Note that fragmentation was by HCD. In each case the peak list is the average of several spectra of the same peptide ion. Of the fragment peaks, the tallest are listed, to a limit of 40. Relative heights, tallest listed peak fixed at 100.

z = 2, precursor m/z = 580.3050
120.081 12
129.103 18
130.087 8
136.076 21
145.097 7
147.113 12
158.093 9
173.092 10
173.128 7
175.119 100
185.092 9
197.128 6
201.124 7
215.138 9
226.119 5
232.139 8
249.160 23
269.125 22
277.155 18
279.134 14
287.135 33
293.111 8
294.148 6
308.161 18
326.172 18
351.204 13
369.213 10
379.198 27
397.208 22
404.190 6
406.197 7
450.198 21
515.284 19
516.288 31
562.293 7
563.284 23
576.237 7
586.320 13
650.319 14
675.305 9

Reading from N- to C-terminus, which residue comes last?
Lysine (K)

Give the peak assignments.
- b4-H2O, 379.198
- b4, 397.208
- y5-CH4SO, 515.284
- b3, 326.172
- y1-H2O, 129.103
- b3-H2O, 308.161
- y6, 650.319
- y6-CH4SO, 586.320
- y1, 147.113
- a4, 369.213
- y1-NH3, 130.087
- a2, 197.128
- y2, 294.148

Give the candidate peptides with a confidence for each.
E[-18.0106]ITALAPSTM[+15.9949]K (high)

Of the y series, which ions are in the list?
y1, y2 and y6.

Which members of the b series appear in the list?
b3 and b4.